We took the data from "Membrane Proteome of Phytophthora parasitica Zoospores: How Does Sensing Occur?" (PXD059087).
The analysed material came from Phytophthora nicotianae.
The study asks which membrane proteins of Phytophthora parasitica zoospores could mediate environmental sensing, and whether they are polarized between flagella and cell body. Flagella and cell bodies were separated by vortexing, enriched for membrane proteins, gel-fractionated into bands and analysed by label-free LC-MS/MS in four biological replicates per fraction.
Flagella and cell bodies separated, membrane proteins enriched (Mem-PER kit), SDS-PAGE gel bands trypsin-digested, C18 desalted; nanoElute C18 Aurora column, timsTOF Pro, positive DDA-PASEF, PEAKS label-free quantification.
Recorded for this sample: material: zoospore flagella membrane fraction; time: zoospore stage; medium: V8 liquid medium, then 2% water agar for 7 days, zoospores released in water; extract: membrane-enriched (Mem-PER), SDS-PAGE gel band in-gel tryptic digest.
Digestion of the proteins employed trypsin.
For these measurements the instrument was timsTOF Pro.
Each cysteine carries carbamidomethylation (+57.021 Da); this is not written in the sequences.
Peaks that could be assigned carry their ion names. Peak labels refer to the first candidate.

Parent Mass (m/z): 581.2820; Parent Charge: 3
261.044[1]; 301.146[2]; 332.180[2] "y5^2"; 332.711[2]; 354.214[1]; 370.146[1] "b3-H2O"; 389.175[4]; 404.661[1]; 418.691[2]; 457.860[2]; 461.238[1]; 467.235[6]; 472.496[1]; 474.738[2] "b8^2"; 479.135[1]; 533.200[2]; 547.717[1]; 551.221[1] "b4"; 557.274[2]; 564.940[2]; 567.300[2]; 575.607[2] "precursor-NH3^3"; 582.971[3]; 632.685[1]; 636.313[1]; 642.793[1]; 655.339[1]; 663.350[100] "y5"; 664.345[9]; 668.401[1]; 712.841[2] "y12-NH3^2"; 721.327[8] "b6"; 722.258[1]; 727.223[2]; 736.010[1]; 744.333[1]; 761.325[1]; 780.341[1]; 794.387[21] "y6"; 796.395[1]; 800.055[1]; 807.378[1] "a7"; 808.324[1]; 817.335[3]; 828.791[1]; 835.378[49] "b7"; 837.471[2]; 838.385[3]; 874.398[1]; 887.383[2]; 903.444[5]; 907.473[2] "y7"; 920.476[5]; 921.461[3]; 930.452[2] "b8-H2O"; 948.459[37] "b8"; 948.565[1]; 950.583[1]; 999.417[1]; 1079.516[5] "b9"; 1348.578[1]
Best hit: YHSYLGNIMPVYER, 0.90
Matched intensity: 71%; Bonds covered: 5 of 13; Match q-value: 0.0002; Order taken from the database: Y1-Y4, L5-G6, P10-R14